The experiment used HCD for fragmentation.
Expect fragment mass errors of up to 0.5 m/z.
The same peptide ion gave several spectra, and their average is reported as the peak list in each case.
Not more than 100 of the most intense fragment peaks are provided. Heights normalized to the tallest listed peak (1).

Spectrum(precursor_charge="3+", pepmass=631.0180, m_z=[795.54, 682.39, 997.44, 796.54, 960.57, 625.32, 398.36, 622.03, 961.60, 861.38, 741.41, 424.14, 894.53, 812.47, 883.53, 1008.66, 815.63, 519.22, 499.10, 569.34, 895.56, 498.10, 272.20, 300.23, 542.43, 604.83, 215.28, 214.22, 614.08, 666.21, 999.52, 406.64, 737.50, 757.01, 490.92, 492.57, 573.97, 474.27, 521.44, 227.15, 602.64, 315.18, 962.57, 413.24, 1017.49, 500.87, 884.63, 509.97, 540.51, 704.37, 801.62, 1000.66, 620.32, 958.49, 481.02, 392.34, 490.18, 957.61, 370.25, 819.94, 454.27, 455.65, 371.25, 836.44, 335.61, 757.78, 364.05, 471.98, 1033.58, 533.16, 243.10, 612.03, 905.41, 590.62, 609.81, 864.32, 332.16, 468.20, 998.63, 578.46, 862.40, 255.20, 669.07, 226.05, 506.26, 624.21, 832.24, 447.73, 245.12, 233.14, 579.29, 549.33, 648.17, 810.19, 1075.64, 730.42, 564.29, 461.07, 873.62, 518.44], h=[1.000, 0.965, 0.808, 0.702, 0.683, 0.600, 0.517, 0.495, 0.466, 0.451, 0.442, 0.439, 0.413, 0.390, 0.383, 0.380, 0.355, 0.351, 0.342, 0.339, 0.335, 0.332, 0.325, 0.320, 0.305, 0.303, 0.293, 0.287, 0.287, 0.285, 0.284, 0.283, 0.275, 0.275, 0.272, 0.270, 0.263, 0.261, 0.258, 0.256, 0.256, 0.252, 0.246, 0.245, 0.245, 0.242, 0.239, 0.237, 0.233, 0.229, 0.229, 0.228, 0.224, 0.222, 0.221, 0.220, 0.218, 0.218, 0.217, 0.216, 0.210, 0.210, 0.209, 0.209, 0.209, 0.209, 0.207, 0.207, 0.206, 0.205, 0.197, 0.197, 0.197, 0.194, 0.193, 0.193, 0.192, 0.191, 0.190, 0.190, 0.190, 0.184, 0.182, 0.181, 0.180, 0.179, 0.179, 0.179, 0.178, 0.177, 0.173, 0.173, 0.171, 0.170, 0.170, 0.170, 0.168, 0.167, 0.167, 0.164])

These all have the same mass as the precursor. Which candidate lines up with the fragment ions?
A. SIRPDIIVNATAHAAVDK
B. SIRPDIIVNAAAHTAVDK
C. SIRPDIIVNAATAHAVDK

Candidate B, SIRPDIIVNAAAHTAVDK. How many b and y ions does each candidate match? 18 for A, 21 for B and 19 for C.

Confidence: 99%
Fragment matches: 795.54 (b7+), 682.39 (b6+), 997.44 (y10+), 625.32 (prec-H2O+++), 398.36 (b7++), 741.41 (y7+), 894.53 (b8+), 812.47 (y8+), 883.53 (y9+), 1008.66 (b9+), 815.63 (b16++), 499.10 (y10++), 569.34 (b5+), 884.63 (y9+ M+1), 454.27 (b4+), 998.63 (y10+ M+1), 245.12 (y2-NH3+), 730.42 (b14++)